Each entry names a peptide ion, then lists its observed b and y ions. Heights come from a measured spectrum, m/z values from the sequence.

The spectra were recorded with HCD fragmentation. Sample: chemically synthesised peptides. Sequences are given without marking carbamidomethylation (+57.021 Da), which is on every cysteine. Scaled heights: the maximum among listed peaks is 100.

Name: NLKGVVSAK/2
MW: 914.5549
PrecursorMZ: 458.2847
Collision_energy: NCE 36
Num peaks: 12
147.11 41 y1
218.15 24 y2
228.13 13 b2
305.18 37 y3
344.72 14 y7++
404.25 22 y4
413.25 5 b4
503.32 5 y5
512.32 4 b5
560.34 100 y6
611.39 4 b6
688.44 78 y7

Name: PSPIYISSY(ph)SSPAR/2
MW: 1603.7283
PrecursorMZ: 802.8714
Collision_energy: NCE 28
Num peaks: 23
175.12 6 y1
185.09 13 b2
282.14 6 b3
343.21 8 y3
395.23 22 b4
430.24 5 y4
517.27 6 y5
558.29 22 b5
605.76 5 y10++
662.30 2 y11++
671.38 16 b6
710.83 94 y12++
754.35 13 y13++
758.41 3 b7
760.30 7 y6
847.33 22 y7
934.37 100 y8
1047.45 62 y9
1175.50 2 b10
1210.51 73 y10
1323.60 8 y11
1420.65 16 y12
1507.68 4 y13

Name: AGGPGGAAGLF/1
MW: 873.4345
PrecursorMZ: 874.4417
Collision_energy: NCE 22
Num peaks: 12
283.14 3 b4
340.16 3 b5
397.18 11 b6
468.22 53 b7
478.27 7 y5
535.29 6 y6
539.26 67 b8
596.28 25 b9
689.36 29 y8
709.36 100 b10
746.38 36 y9
803.40 4 y10

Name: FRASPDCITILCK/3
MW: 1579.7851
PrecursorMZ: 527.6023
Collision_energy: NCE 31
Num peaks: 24
147.11 9 y1
231.63 1 b4++
267.16 1 y4++
280.15 3 b5++
304.18 4 b2
307.14 45 y2
317.68 3 y5++
337.67 13 b6++
375.21 1 b3
417.68 18 b7++
420.23 56 y3
454.24 2 y7++
462.25 29 b4
474.22 3 b8++
524.75 10 b9++
533.31 28 y4
560.28 1 y9++
634.36 100 y5
674.33 58 b6
747.44 17 y6
834.36 54 b7
907.47 4 y7
947.44 7 b8
1048.49 2 b9

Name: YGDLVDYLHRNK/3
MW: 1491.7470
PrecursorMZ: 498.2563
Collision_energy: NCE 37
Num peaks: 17
147.11 5 y1
221.09 23 b2
261.16 9 y2
277.66 9 y4++
334.20 9 y5++
336.12 27 b3
415.74 23 y6++
417.26 36 y3
473.25 18 y7++
522.78 23 y8++
554.32 86 y4
579.32 14 y9++
665.35 18 y11++
667.40 50 y5
830.46 59 y6
945.49 100 y7
1044.56 27 y8

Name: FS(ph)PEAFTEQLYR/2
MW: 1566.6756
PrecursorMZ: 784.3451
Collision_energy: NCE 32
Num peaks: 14
175.12 12 y1
315.07 12 b2
338.18 14 y2
451.27 9 y3
541.17 3 b4
579.32 22 y4
612.21 1 b5
627.31 30 y10++
708.37 28 y5
809.42 88 y6
956.48 100 y7
1027.52 94 y8
1156.56 47 y9
1253.62 27 y10

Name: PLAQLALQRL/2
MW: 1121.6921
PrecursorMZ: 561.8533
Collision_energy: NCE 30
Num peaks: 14
211.14 33 b2
282.18 19 b3
288.20 11 y2
410.24 41 b4
416.26 20 y3
421.27 6 y7++
496.31 12 b9++
523.32 13 b5
529.35 37 y4
594.36 10 b6
600.38 100 y5
713.47 73 y6
841.53 56 y7
912.56 90 y8

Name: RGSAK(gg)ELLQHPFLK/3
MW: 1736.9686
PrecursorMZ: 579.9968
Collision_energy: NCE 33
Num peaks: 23
147.11 60 y1
260.20 32 y2
307.67 13 b5++
372.20 40 b4
407.27 14 y3
428.74 10 b7++
485.28 16 b8++
498.31 7 y8++
504.32 100 y4
614.34 19 b5
617.84 39 b10++
641.38 35 y5
666.36 15 b11++
739.90 24 b12++
743.38 44 b6
769.44 30 y6
796.44 16 b13++
856.46 27 b7
882.52 43 y7
969.55 12 b8
995.60 18 y8
1097.61 25 b9
1234.67 12 b10

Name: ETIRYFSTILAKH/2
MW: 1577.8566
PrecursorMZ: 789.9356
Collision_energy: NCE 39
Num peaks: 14
156.08 100 y1
231.10 2 b2
284.17 7 y2
355.21 3 y3
468.29 1 y4
500.28 6 b4
663.35 2 b5
810.41 2 b6
897.45 2 b7
998.49 16 b8
1111.58 13 b9
1224.66 9 b10
1295.70 6 b11
1423.79 13 b12